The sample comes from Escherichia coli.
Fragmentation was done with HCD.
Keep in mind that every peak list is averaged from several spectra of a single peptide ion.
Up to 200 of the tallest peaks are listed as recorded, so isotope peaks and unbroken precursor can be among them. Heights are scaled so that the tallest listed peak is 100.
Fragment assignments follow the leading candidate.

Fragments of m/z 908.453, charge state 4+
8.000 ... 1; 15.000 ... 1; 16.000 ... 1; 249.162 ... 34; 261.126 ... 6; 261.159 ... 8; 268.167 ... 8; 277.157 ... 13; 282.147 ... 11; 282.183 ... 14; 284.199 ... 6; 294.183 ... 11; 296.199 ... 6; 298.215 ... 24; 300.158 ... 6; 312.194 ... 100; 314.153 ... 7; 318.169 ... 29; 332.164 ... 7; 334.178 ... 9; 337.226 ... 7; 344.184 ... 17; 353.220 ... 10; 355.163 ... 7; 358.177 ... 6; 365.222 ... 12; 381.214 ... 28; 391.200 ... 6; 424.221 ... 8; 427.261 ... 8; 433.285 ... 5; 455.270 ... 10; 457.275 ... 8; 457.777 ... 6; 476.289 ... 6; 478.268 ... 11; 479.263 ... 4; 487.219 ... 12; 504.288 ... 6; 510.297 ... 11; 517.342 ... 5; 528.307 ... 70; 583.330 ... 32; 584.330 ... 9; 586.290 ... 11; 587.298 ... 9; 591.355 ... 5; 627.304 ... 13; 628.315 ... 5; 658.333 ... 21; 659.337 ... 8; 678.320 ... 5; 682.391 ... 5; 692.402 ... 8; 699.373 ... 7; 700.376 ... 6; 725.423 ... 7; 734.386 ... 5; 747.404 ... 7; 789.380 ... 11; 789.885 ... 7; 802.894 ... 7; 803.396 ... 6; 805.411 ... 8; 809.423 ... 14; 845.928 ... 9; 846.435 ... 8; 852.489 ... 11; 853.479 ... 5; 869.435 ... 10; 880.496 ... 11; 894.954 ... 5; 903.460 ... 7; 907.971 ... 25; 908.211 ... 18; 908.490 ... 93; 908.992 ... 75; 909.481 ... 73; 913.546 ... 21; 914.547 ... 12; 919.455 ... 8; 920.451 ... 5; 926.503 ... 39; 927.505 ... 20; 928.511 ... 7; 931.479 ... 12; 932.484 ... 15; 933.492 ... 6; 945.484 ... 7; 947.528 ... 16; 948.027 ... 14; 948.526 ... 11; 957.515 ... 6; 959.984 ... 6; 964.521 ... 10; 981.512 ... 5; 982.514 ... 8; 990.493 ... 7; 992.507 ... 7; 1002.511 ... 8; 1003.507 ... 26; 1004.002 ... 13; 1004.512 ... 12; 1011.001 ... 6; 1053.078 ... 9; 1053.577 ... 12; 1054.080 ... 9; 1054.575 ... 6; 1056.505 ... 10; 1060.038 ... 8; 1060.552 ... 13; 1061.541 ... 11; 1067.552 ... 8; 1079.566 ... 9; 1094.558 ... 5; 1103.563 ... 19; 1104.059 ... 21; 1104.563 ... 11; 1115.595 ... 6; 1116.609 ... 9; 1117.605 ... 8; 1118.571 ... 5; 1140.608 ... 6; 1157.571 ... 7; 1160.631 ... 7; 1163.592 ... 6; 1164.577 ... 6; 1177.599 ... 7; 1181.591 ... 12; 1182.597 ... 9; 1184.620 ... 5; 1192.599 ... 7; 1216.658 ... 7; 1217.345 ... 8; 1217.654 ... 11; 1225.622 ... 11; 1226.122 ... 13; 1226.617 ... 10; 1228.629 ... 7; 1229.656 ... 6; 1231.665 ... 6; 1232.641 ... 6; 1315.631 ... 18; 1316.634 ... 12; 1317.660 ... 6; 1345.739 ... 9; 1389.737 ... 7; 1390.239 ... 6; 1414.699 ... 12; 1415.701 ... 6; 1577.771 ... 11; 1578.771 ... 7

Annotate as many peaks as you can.
249.162 is a2, 1003.507 is y18++, 1104.059 is y20++ iso1, 658.333 is y6, 1103.563 is y20++, 1315.631 is y12, 1004.002 is y18++ iso1, 1060.552 is y19++ iso1, 277.157 is b2, 1226.122 is y22++ iso1, 1004.512 is y18++ iso2, 1181.591 is b11, 1414.699 is y13, 1316.634 is y12 iso1, 931.479 is y25+++, 1104.563 is y20++ iso2, 1225.622 is y22++, 1577.771 is y14, 789.380 is y14++, 1056.505 is y9, 1226.617 is y22++ iso2, 1182.597 is b11 iso1, 845.928 is y15++, 334.178 is b3, 261.159 is y3, 1060.038 is y19++, 846.435 is y15++ iso1, 919.455 is y8, 659.337 is y6 iso1, 1067.552 is b10, 424.221 is y4, 805.411 is y7, 314.153 is int(PFS-H2O), 789.885 is y14++ iso1, 1157.571 is y10, 332.164 is int(PFS), 1578.771 is y14 iso1, 1164.577 is b11-NH3, 1415.701 is y13 iso1, 959.984 is y17++, 476.289 is a5, 391.200 is b4, 504.288 is b5, 1163.592 is b11-H2O, 734.386 is b7-H2O, 920.451 is y8 iso1, 1094.558 is y20-H2O++

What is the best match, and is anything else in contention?
  YLGGITFSLDNPFSLSDLLYVSATHNFPHYGGK (confidence 99%)

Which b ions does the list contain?
b2, b3, b4, b5, b10 and b11.

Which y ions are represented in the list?
y3, y4, y6, y7, y8, y9, y10, y12, y13, y14, y15, y17, y18, y19, y20, y22 and y25.

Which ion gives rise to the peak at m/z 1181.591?
The ion at m/z 1181.591 is b11, corresponding to the first 11 residues (YLGGITFSLDN), charge 1+.